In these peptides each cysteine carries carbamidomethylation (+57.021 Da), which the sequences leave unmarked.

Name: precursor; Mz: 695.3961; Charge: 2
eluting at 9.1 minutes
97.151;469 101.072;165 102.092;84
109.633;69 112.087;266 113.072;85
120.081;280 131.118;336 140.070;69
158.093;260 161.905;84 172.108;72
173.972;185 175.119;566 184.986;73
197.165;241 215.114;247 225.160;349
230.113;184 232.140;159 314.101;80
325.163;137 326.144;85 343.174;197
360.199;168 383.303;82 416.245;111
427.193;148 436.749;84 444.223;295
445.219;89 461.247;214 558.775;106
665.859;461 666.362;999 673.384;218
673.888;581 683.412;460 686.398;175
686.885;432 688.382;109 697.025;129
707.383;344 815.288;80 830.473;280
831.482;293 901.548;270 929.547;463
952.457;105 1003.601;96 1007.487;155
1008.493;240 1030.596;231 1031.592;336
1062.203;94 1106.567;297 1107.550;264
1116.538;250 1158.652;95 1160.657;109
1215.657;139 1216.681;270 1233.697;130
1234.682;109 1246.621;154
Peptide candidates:
1. IK(+42.05)VGNEFVTQGR (90%)
Intensity explained: 45%
Observed mass: 1388.778 Da
Order taken from the database: I1-K2, G4-E6
Assigned peaks:
m/z 175.119: y1
m/z 929.547: b8
m/z 683.412: b6
m/z 686.885: p-NH3^2
m/z 707.383: y6
m/z 1106.567: y10
m/z 444.223: y4-NH3
m/z 831.482: b7 iso1
m/z 830.473: b7
m/z 120.081: immonium F
m/z 901.548: a8
m/z 112.087: immonium R-NH3
m/z 158.093: y1-NH3
m/z 215.114: y2-NH3
m/z 1030.596: b9
m/z 461.247: y4
m/z 343.174: y3-NH3
m/z 686.398: p-H2O^2
m/z 360.199: y3
m/z 101.072: immonium Q
m/z 232.140: y2
m/z 1007.487: y9
m/z 1215.657: b11
m/z 1158.652: b10
m/z 383.303: b3

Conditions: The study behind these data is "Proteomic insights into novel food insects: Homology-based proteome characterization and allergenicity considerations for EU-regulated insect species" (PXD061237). Experimental condition: material: dried whole insect powder. Cleaved with trypsin. MS instrument: Q Exactive HF.